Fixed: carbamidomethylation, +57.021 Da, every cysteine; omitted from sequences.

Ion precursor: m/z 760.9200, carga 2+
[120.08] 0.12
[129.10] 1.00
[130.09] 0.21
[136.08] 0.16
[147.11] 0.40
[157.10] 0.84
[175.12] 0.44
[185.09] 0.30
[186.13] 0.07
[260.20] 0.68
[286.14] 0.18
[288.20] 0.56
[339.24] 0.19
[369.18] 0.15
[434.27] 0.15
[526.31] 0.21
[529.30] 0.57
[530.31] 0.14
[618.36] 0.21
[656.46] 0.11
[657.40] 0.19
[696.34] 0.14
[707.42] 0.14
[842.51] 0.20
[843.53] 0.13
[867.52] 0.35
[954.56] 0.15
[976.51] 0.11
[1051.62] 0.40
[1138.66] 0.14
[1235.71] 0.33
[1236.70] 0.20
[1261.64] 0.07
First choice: GVEPSPSPIKPGDIK
Chance of being right: 0.99
Modifications: none
Theoretical neutral mass: 1519.8246 Da
Matched intensity: 71%
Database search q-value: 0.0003
Protein's organism: Rattus norvegicus
Neutral mass: 1519.825 Da
Marked peaks:
* 129.10 = a(2)
* 130.09 = y(1)-NH3
* 147.11 = y(1)
* 157.10 = b(2)
* 185.09 = int. PS
* 260.20 = y(2)
* 286.14 = b(3)
* 339.24 = int. PIK
* 434.27 = y(8)++
* 526.31 = y(10)++
* 529.30 = y(5)
* 618.36 = y(12)++
* 657.40 = y(6)
* 867.52 = y(8)
* 954.56 = y(9)
* 1051.62 = y(10)
* 1138.66 = y(11)
* 1235.71 = y(12)
* 1261.64 = b(13)

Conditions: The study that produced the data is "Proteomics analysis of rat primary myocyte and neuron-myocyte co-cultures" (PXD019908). Biological source: Rattus norvegicus. Sample conditions: material: neonatal cardiomyocyte and sympathetic neuron co-culture cells; treatment: co-culture with sympathetic stellate neurons. Proteolysis was carried out with trypsin. Spectra were acquired on Q Exactive.